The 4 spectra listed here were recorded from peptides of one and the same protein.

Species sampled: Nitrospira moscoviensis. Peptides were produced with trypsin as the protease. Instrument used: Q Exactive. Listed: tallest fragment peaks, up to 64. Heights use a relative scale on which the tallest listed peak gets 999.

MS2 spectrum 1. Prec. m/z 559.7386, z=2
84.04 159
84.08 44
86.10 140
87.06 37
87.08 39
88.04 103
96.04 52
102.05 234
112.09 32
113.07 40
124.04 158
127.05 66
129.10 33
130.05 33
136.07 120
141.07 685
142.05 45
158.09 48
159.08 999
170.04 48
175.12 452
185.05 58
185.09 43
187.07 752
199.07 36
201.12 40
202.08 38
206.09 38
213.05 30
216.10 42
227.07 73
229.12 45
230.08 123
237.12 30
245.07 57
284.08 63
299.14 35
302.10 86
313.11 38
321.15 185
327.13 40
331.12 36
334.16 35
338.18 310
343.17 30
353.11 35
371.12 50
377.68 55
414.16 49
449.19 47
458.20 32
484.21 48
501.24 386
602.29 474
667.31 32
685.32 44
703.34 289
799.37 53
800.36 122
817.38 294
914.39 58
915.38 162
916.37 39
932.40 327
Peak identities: 175.12 [y1], 338.18 [y2], 501.24 [y3], 602.29 [y4], 703.34 [y5], 817.38 [y6], 932.40 [y7], 187.07 [b2], 302.10 [b3], 158.09 [y1-NH3], 321.15 [y2-NH3], 484.21 [y3-NH3], 685.32 [y5-H2O], 343.17 [y5-H2O^2], 799.37 [y6-H2O], 800.36 [y6-NH3], 914.39 [y7-H2O], 915.38 [y7-NH3], 458.20 [y7-NH3^2], 284.08 [b3-H2O], 159.08 [a2], 202.08 [int. DN-CO], 216.10 [int. NT], 227.07 [int. ED-H2O], 230.08 [int. DN], 245.07 [int. ED], 299.14 [int. YY-CO], 313.11 [int. DNT-H2O], 327.13 [int. YY], 331.12 [int. DNT], 84.04 [imm. E-H2O], 87.06 [imm. N], 88.04 [imm. D], 102.05 [imm. E], 112.09 [imm. R-NH3], 136.07 [imm. Y]
What it could be:
  GEDNTTYYR (near certain, 99%)

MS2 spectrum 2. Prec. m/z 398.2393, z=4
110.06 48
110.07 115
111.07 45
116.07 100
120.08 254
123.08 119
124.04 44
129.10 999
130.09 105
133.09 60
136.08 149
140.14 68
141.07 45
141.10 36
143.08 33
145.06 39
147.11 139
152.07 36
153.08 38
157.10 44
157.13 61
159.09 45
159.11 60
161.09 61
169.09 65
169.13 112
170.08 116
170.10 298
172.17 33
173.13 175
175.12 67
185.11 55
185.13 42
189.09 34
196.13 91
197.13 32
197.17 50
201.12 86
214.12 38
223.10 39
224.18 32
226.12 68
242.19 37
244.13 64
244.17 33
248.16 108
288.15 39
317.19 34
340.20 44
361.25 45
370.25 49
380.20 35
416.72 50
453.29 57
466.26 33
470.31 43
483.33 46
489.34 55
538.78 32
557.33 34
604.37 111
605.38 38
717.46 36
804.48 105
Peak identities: 147.11 [y1], 248.16 [y2], 361.25 [y3], 489.34 [y4], 604.37 [y5], 717.46 [y6], 804.48 [y7], 242.19 [b2], 483.33 [b5], 129.10 [y1-H2O], 130.09 [y1-NH3], 116.07 [y2-NH3^2], 224.18 [b2-H2O], 169.13 [b3-H2O^2]
What it could be:
  LKLAGM[+15.9949]GVSIDKLTK (near certain, 99%)

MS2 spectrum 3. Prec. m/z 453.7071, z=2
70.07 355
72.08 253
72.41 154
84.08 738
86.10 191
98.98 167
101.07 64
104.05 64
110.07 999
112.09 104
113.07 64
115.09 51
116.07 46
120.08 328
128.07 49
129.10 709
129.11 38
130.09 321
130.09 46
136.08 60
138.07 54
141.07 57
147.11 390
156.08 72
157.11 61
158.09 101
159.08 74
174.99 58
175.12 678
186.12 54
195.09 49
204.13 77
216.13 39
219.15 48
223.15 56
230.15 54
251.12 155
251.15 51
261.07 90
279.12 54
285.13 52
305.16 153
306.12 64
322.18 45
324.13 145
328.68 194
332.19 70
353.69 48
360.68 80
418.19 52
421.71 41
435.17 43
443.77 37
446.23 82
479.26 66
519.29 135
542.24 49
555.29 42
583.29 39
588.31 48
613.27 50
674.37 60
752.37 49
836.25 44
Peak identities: 147.11 [y1], 583.29 [y5], 360.68 [y6^2], 324.13 [b3], 542.24 [b5], 613.27 [b6], 129.10 [y1-H2O], 130.09 [y1-NH3], 230.15 [y2-CH4SO], 519.29 [y5-CH4SO], 328.68 [y6-CH4SO^2], 306.12 [b3-H2O], 159.08 [a2], 421.71 [precursor-CH4SO^2], 84.08 [imm. K-NH3], 104.05 [imm. M], 110.07 [imm. H], 120.08 [imm. F]
What it could be:
  GEHFAAM[+15.9949]K (near certain, 99%)

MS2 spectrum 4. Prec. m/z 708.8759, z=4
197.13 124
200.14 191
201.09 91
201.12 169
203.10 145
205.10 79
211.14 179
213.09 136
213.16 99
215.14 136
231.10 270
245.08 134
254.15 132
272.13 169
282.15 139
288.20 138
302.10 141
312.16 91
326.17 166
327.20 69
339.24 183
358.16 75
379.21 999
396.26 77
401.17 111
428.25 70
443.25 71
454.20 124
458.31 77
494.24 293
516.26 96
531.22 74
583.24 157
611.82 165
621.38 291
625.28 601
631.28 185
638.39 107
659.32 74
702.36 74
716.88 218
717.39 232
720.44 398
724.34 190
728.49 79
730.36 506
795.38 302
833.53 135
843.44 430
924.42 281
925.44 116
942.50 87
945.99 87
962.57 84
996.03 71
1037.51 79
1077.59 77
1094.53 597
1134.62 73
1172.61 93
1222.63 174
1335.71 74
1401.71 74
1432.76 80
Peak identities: 379.21 [y3], 494.24 [y4], 625.28 [y5], 724.34 [y6], 795.38 [y7], 924.42 [y8], 1037.51 [y9], 1094.53 [y10], 1222.63 [y11], 611.82 [y11^2], 1335.71 [y12], 1432.76 [y13], 716.88 [y13^2], 945.99 [y17^2], 200.14 [b2], 516.26 [b6], 631.28 [b7], 730.36 [b8], 843.44 [b9], 942.50 [b10], 1172.61 [b12], 454.20 [y8-NH3^2], 702.36 [a8], 201.09 [int. EA], 201.12 [int. VT], 203.10 [int. TE-CO], 205.10 [int. GF], 211.14 [int. PL], 213.09 [int. DP], 213.16 [int. VI], 231.10 [int. TE], 326.17 [int. IDP], 339.24 [int. PLK], 358.16 [int. EID], 396.26 [int. PLKG], 428.25 [int. KGLE], 443.25 [int. IVTE], 638.39 [int. PLKGLE], 717.39 [y13^2 M+1]
What it could be:
  AKGMGADVIVTEIDPLKGLEAVMDGFR (near certain, 99%)

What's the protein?
Adenosylhomocysteinase (ahcY, A0A0K2G8F8).

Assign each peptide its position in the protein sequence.
GEDNTTYYR (101-109), AKGMGADVIVTEIDPLKGLEAVMDGFR (226-252), GEHFAAMK (278-285), LKLAGMGVSIDKLTK (391-405).

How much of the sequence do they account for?
14% of the sequence (59 out of 418 residues).